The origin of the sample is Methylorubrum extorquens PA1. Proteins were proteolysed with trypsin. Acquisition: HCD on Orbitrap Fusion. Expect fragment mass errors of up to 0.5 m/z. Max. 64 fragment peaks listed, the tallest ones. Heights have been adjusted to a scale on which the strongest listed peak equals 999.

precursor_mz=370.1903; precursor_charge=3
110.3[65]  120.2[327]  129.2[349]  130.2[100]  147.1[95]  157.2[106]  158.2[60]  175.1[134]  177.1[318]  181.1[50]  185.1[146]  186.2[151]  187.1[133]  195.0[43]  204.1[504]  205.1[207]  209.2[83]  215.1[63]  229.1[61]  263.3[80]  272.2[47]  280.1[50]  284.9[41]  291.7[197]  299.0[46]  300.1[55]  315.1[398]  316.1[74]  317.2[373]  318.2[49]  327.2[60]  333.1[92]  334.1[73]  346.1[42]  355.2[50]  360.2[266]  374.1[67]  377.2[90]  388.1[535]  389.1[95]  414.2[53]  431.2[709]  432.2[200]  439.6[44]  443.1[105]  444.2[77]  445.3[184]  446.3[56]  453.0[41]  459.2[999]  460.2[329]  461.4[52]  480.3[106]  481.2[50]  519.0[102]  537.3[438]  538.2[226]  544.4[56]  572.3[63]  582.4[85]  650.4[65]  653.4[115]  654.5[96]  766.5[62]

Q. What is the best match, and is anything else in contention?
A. RC(+57.02)AALGFEGK - secure

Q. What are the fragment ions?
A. Imm-F at 120.2 | a1 or y1-H2O at 129.2 | y1 at 147.1 | y2 at 204.1 | b6++ at 315.1 | b2 at 317.2 | y3 at 333.1 | a3 at 360.2 | b3 at 388.1 | b3 M+1 at 389.1 | a4 at 431.2 | b4 at 459.2 | b4 M+1 at 460.2 | y4 at 480.3 | y5 at 537.3 | b5 at 572.3 | y6 at 650.4